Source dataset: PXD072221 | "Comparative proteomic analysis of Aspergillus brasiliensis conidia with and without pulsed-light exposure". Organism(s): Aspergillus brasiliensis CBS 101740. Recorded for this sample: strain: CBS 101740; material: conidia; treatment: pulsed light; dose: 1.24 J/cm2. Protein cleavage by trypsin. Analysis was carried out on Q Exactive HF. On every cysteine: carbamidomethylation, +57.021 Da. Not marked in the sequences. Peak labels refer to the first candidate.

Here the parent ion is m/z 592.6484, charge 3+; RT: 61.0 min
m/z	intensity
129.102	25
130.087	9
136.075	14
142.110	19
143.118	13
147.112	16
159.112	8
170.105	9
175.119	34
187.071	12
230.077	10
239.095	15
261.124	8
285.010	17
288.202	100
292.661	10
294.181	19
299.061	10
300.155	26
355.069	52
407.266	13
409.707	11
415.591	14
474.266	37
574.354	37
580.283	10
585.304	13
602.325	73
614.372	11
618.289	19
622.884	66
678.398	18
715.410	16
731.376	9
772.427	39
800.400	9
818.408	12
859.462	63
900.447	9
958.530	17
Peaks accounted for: y1 +R (175.119), y2 +L (288.202), y4 +AD (474.266), y5 +Q (602.325), y6 +I (715.410), y7 +G (772.427), y8 +S (859.462), y9 +V (958.530), b2 +DN (230.077), b5 +KIM[Oxidation] (618.289), b6 +I (731.376), b7 +S (818.408), b7++ (409.707), y5-NH3 (585.304), y5-H2O++ (292.661), b7-H2O (800.400), b8-NH3 (900.447), int AD (187.071), int IM[Oxidation] (261.124), int ADL (300.155)
Candidate sequences:
* DNKIM[Oxidation]ISVSGIQADLR	very high
Calculated mass: 1774.9247 Da
Error: -0.8 ppm
Matched intensity: 57%
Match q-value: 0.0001
Organism: Aspergillus brasiliensis
Observed mass: 1774.923 Da
Order not fixed by the main ion series: D1-N2, K3-M5, A13-D14